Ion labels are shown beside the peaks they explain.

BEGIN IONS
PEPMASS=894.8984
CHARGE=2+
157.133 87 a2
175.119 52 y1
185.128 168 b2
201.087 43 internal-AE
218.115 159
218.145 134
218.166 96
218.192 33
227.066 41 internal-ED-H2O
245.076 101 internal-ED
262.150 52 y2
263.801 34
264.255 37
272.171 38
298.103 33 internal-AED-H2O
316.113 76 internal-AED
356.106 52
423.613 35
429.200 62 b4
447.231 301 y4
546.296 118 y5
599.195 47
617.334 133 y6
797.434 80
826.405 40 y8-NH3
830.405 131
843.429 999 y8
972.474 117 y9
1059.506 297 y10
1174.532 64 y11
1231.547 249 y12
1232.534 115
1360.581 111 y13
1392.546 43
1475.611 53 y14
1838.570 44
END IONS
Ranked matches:
  LAEDEGDSEPEAVGQSR (99%)
Mods: none | Monoisotopic mass: 1787.7810 Da | Error: +0.7 ppm | Share of listed intensity explained: 75% | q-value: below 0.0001 | From protein: Tyrosine-protein kinase BAZ1B (BAZ1B, Q9UIG0) | Position in protein: 1461-1477

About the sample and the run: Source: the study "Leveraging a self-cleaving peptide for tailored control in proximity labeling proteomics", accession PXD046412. Species of origin: Homo sapiens. Sample conditions: material: cells; extract: streptavidin pull-down of biotinylated proteins. The protease used was trypsin. The instrument in this experiment was Q Exactive HF. Fragments with a clear isotope pattern were recalculated as singly charged ions.